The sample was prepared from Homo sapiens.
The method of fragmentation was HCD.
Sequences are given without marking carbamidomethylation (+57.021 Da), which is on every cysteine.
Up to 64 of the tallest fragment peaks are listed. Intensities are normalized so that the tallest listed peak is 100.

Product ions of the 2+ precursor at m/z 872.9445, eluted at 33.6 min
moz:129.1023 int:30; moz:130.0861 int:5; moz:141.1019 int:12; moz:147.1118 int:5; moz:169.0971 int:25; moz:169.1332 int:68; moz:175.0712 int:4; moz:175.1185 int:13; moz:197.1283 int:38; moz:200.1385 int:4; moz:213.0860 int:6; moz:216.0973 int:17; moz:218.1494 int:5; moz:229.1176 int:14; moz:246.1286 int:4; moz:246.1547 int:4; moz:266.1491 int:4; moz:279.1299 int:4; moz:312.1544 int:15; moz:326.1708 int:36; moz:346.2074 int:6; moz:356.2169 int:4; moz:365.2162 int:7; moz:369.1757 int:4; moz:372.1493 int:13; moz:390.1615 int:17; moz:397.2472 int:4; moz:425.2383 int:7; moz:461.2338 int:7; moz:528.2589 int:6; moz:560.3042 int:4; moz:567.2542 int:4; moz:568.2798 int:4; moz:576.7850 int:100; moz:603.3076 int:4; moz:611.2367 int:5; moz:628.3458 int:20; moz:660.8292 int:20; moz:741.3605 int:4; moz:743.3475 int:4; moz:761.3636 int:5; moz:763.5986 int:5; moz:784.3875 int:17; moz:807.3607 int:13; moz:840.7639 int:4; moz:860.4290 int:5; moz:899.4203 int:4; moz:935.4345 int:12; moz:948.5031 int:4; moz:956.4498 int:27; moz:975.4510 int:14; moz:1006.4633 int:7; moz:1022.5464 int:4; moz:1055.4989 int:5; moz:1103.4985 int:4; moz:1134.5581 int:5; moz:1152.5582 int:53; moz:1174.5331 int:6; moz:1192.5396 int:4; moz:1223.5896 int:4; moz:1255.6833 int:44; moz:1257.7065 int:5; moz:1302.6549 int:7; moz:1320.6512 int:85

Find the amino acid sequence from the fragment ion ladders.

The precursor is at m/z 872.9445, its charge is 2+, and its neutral mass is 1743.874 Da.

Stepping through the y ions from the C-terminus, beginning from water plus a proton (19.018):
y1 147.1118: +128.0940 = K
y2 218.1494: +71.0376 = A
y? 346.2074: +128.0580 = a gap, perhaps Q, or A + G
y? 461.2338: +115.0264 = D
y? 560.3042: +99.0704 = V
y? 784.3875: +224.0833 = a gap, perhaps H + S
y? 899.4203: +115.0328 = D
y? 956.4498: +57.0295 = G
y? 1055.4989: +99.0491 = V
y? 1152.5582: +97.0593 = P
y? 1223.5896: +71.0314 = A
y? 1320.6512: +97.0616 = P
Interval from the last y ion to the full peptide (MH+): 424.23 = unidentified residues

The b-ion series, read from the N-terminus, with a start of 1.007 (one proton):
b2 229.1176: +228.1103 = a gap, perhaps D + L/I, or E + V, or M + P
b3 326.1708: +97.0532 = P
b4 425.2383: +99.0675 = V

The steps fix <gap 228.1103>PVPAPVGD<gap 224.0833>VD<gap 128.0580>AK, where a mass stands for residues that they leave open.

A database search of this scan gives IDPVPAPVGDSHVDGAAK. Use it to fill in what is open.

Gap 228.1103 -> ID (228.111)
Gap 224.0833 -> SH (224.091)
Gap 128.0580 -> GA (128.059)
Total: 1743.879 Da calculated, 1743.874 Da from the precursor.

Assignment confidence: 0.99
Fragment matches: 129.10 (y1-H2O), 130.09 (y1-NH3), 141.10 (internal PA-CO), 147.11 (y1), 169.10 (internal PA), 169.13 (internal PV-CO), 197.13 (internal PV), 200.14 (y2-H2O), 213.09 (internal DP), 218.15 (y2), 229.12 (b2), 266.15 (internal PAP), 312.15 (internal DPV), 326.17 (b3), 346.21 (y4), 365.22 (internal PVPA), 369.18 (internal PVGD), 425.24 (b4), 461.23 (y5), 528.26 (y11 2+), 560.30 (y6), 576.79 (y12 2+), 660.83 (y14 2+), 784.39 (y8), 899.42 (y9), 956.45 (y10), 1055.50 (y11), 1134.56 (y12-H2O), 1152.56 (y12), 1223.59 (y13), 1320.65 (y14)